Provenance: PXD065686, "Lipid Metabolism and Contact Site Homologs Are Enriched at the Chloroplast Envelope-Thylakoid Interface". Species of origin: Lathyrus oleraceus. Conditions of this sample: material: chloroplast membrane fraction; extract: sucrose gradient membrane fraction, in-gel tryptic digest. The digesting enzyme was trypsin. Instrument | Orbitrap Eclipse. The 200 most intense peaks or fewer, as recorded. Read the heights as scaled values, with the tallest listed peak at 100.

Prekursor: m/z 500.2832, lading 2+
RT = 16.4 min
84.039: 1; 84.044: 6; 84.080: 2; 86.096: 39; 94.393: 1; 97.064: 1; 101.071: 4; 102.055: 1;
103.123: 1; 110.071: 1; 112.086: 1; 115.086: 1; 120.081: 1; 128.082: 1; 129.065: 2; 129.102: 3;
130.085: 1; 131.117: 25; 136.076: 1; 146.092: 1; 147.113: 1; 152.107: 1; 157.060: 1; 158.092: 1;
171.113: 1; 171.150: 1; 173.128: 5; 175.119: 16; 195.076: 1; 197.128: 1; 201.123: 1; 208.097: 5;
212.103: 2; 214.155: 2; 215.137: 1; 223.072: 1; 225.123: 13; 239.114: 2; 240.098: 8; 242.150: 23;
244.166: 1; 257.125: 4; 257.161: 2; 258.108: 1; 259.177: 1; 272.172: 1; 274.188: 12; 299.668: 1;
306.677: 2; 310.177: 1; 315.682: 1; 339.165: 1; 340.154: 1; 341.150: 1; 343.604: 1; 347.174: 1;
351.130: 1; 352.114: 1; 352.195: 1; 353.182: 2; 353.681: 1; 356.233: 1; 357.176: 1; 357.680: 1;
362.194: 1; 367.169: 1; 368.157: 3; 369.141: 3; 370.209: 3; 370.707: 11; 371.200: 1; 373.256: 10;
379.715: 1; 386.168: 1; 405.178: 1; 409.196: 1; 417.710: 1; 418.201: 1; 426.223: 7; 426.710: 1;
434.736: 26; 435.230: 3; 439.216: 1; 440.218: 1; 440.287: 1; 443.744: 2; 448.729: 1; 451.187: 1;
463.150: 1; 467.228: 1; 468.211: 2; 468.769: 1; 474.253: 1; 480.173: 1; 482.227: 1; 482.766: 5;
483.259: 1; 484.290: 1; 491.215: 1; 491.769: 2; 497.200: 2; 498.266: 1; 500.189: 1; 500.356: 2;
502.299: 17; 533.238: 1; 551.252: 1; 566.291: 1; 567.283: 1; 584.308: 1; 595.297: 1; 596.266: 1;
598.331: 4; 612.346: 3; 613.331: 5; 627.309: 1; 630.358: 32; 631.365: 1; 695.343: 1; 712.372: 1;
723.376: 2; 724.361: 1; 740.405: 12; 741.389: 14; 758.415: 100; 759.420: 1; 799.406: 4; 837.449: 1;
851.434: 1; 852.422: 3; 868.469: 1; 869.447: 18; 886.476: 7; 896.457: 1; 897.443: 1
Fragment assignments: 175.119 [y1], 274.188 [y2], 373.256 [y3], 502.299 [y4], 630.358 [y5], 315.682 [y5++], 758.415 [y6], 379.715 [y6++], 886.476 [y7], 443.744 [y7++], 242.150 [b2], 370.209 [b3], 498.266 [b4], 627.309 [b5], 158.092 [y1-NH3], 257.161 [y2-NH3], 356.233 [y3-NH3], 484.290 [y4-H2O], 612.346 [y5-H2O], 613.331 [y5-NH3], 306.677 [y5-H2O++], 740.405 [y6-H2O], 741.389 [y6-NH3], 370.707 [y6-H2O++], 371.200 [y6-NH3++], 868.469 [y7-H2O], 869.447 [y7-NH3], 434.736 [y7-H2O++], 435.230 [y7-NH3++], 225.123 [b2-NH3], 352.195 [b3-H2O], 353.182 [b3-NH3], 214.155 [a2], 491.769 [prec-NH3++], 240.098 [internal-QE-H2O], 257.125 [internal-QQ], 258.108 [internal-QE], 339.165 [internal-QEV-H2O], 357.176 [internal-QEV], 368.157 [internal-QQE-H2O], 386.168 [internal-QQE], 84.044 [immonium E-H2O], 86.096 [immonium L/I], 101.071 [immonium Q], 102.055 [immonium E], 112.086 [immonium R-NH3], 631.365 [y5 isotope], 759.420 [y6 isotope]
Possible sequences:
- LQQQEVVR, confident, 99%
Calculated monoisotopic mass: 998.5509 Da; Share of listed intensity explained: 76%; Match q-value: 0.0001; Protein: Beta-carotene isomerase D27-like C-terminal domain-containing protein (KIW84_053164, A0A9D4WPP9); Protein's organism: Pisum sativum; Order not shown by the fragments: none